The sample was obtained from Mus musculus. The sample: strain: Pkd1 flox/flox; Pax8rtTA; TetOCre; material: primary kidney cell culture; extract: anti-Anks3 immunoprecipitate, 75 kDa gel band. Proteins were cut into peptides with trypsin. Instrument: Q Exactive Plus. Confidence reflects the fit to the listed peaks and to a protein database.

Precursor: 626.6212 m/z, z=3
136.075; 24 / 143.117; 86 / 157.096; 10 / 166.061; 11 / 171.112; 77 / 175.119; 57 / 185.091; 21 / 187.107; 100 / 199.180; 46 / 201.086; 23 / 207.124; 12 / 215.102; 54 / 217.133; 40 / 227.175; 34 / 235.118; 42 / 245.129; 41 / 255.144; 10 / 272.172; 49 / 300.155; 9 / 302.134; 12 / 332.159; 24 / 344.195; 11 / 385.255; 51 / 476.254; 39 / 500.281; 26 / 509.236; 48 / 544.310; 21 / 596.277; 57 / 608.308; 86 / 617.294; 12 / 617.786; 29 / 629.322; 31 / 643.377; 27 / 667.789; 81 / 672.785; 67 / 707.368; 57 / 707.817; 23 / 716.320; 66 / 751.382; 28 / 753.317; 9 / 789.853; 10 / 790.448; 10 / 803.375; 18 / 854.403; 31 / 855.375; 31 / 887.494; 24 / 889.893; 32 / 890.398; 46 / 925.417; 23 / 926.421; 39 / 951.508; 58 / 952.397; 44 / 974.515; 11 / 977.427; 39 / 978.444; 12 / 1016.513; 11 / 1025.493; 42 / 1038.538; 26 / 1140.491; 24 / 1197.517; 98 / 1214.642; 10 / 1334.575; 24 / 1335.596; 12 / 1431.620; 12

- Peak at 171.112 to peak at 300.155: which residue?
  Measured gap 129.043 versus residue mass 129.043: a match to glutamate (E).

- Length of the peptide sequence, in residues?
  The peptide is 16 residues long.

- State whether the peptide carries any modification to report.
  Yes, it is modified: propionamide on C11.

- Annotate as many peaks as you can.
  * 175.119 = y1
* 272.172 = y2
* 385.255 = y3
* 500.281 = y4
* 629.322 = y5
* 803.375 = y6
* 890.398 = y7
* 977.427 = y8
* 1140.491 = y9
* 1197.517 = y10
* 1334.575 = y11
* 667.789 = y11^2
* 1431.620 = y12
* 716.320 = y12^2
* 789.853 = y13^2
* 889.893 = y15^2
* 171.112 = b2
* 300.155 = b3
* 255.144 = y2-NH3
* 143.117 = a2
* 136.075 = imm(Y)

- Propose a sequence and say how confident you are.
  VAEFPHGYSSC[+71.0371]EDIPR (confidence 90%)